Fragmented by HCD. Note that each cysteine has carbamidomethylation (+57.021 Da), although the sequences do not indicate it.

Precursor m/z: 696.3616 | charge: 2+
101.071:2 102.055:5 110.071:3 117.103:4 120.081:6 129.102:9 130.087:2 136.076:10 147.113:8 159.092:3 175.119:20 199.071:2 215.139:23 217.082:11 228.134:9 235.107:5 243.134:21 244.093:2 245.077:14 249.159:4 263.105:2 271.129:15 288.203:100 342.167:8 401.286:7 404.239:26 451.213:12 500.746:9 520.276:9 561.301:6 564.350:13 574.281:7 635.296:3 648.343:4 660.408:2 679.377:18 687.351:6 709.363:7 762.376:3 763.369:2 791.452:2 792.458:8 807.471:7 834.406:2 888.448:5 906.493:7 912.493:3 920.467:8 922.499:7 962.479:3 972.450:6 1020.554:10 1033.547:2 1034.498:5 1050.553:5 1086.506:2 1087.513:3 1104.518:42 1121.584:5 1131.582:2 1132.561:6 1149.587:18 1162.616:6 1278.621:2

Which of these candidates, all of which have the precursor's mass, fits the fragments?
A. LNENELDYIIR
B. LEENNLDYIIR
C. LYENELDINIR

Answer: B
Tally of matched b and y ions: 9 for A, 11 for B and 5 for C.

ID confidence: confident, 99%
Peak annotations: 175.12 (y1), 288.20 (y2), 401.29 (y3), 564.35 (y4), 679.38 (y5), 792.46 (y6), 1020.55 (y8), 1149.59 (y9), 1278.62 (y10), 243.13 (b2), 1104.52 (b9), 1131.58 (y9-H2O), 1132.56 (y9-NH3), 1086.51 (b9-H2O), 215.14 (a2), 687.35 (prec-H2O²⁺), 228.13 (int. NL), 244.09 (int. EN), 102.06 (immonium E), 136.08 (immonium Y), 1087.51 (b9-H2O isotope)